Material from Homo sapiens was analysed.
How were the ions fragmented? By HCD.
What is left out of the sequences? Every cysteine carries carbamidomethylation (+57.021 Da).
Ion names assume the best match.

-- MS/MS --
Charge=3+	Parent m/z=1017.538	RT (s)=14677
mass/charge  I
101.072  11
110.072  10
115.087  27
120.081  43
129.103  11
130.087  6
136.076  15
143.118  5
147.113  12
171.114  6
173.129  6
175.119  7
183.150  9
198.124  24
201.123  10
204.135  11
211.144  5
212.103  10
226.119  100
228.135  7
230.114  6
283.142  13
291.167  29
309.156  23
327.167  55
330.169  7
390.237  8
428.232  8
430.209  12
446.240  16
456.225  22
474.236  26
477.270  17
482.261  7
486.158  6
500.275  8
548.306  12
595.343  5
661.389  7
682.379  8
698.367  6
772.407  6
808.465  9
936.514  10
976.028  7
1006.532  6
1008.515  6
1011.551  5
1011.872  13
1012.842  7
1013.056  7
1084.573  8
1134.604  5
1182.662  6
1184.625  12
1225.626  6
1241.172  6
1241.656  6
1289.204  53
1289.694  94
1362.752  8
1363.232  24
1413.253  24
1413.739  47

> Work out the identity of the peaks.
147.113 -> y1, 204.135 -> y2, 291.167 -> y3, 390.237 -> y4, 477.270 -> y5, 548.306 -> y6, 661.389 -> y7, 808.465 -> y8, 936.514 -> y9, 1182.662 -> y11, 976.028 -> y18^2, 1289.204 -> y24^2, 1413.253 -> y26^2, 226.119 -> b2, 327.167 -> b3, 474.236 -> b4, 1008.515 -> b18^2, 129.103 -> y1-H2O, 130.087 -> y1-NH3, 309.156 -> b3-H2O, 456.225 -> b4-H2O, 198.124 -> a2, 446.240 -> a4, 1011.872 -> precursor-NH3^3, 143.118 -> VA-CO internal, 171.114 -> VA internal, 173.129 -> TV-CO internal, 183.150 -> PL-CO internal, 201.123 -> TV internal, 211.144 -> PL internal, 212.103 -> QT-H2O internal, 228.135 -> VQ internal, 230.114 -> QT internal, 101.072 -> imm. Q, 120.081 -> imm. F, 1289.694 -> y24^2 M+1

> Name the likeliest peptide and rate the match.
PQTFPLTVTDRPVMDVAFVQFLASVSGK
Chance of being right: 99%
Other candidates: -